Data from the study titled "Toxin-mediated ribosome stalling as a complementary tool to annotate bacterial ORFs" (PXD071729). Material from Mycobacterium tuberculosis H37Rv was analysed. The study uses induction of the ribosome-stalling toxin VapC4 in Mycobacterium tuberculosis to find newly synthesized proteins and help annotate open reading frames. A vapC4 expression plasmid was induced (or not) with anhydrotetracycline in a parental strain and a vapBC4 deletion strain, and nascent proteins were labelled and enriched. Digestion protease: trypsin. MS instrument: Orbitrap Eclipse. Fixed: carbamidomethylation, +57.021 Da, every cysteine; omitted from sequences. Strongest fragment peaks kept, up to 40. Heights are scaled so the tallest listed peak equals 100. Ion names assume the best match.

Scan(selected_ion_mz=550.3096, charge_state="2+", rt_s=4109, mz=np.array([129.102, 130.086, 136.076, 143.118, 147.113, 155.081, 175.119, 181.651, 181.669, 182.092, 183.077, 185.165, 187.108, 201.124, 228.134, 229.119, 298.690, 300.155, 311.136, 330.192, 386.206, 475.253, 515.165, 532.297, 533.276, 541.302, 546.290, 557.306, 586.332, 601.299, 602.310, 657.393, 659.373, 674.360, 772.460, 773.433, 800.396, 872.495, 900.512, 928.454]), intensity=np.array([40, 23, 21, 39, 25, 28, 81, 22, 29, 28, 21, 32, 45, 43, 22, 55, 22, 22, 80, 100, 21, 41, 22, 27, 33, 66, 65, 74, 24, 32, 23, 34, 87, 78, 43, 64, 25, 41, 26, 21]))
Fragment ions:
147.11  y1 +K
475.25  y5
546.29  y6 +A
659.37  y7 +L
330.19  y7^2
772.46  y8 +I
900.51  y9 +Q
129.10  y1-H2O
130.09  y1-NH3
201.12  y2-NH3
386.21  y4-H2O
182.09  b2-H2O
183.08  b2-NH3
311.14  b3-NH3
541.30  p-H2O^2
Peptide call: QAQILAAEGAK (0.99)
Calculated mass: 1098.6033 Da
Precursor mass error: +1.2 ppm